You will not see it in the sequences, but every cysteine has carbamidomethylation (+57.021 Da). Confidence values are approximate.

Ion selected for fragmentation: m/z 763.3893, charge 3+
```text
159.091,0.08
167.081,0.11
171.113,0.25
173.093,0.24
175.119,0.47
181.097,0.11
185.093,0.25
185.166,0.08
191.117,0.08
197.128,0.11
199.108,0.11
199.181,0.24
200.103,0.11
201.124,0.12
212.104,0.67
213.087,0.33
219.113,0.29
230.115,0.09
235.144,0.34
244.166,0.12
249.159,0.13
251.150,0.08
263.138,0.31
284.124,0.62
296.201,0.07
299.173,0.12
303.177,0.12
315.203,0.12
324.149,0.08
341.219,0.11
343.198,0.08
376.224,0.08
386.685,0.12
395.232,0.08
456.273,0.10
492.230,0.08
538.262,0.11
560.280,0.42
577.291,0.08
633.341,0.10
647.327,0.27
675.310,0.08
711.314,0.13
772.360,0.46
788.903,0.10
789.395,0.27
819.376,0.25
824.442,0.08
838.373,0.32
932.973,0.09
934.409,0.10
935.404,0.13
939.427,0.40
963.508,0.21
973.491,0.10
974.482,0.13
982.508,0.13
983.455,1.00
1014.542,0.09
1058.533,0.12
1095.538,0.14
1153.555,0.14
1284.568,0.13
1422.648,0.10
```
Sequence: ATGLAQVLLHWDPNPDQEQR
P(correct): 99%
Molecular formula: C100H154N30O32 | Calculated mass: 2287.1345 Da | Precursor mass error: +5.0 ppm | Matched intensity: 39% | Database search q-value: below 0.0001 | From protein: Interleukin-5 receptor subunit alpha (Il5ra, P21183) | Location: 37-56 | Taxon: Mus musculus | Measured neutral mass: 2287.146 Da
Ions assigned:
159.091,W immonium
173.093,b2
175.119,y1
212.104,b3-H2O
230.115,b3
299.173,int(AQV)
303.177,y2
315.203,a4
341.219,int(QVL)
343.198,b4
386.685,y6^2+
492.230,y8^2+
560.280,y4
675.310,y5
711.314,y11^2+
772.360,y6
973.491,y16^2+
983.455,y8
1058.533,y18^2+
1284.568,y10

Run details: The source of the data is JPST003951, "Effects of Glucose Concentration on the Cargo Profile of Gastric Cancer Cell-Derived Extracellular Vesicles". The sample comes from Mus musculus. Proteins were digested with trypsin. The spectra were recorded on Q Exactive.